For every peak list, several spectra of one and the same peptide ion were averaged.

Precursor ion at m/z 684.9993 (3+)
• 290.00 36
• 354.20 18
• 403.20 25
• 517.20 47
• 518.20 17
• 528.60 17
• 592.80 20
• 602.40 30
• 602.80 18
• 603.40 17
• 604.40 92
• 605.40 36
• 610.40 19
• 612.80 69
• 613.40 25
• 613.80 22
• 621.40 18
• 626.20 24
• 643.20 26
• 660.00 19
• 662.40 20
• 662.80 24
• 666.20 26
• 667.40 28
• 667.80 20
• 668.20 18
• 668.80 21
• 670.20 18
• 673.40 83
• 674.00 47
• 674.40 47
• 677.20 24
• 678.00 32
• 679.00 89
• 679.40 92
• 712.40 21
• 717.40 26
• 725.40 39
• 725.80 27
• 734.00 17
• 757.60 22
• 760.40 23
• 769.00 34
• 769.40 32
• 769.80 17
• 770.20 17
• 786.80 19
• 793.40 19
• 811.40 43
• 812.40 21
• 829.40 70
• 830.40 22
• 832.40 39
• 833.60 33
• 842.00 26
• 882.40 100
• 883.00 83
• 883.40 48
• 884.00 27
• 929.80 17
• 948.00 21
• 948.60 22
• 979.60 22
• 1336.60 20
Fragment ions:
ion	m/z
y2	290.00
y3	403.20
y4	517.20
y5	604.40
y6	717.40
y7	832.40
y8	979.60
y11++	612.80
y12++	662.80
y19++	948.00
b10	829.40
b15	1336.60
b15++	668.80
b16++	725.40
b17++	769.00
b19++	882.40
b5-H2O	354.20
b9-H2O	712.40
b14-H2O++	602.40
b15-H2O++	660.00
parent-H2O+++	679.40
y4 13C	518.20
y5 13C	605.40
b10 13C	830.40
Assignment: GTGGVDTAAVGSTFDISNLDR (near certain)
Mods: none; Elemental formula: C85H137N25O34; Intensity explained: 44%; Cleavages seen: 10 of 20

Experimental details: The sample is from Danio rerio. The spectra were recorded with CID fragmentation. Expect fragment mass errors of up to 0.5 m/z.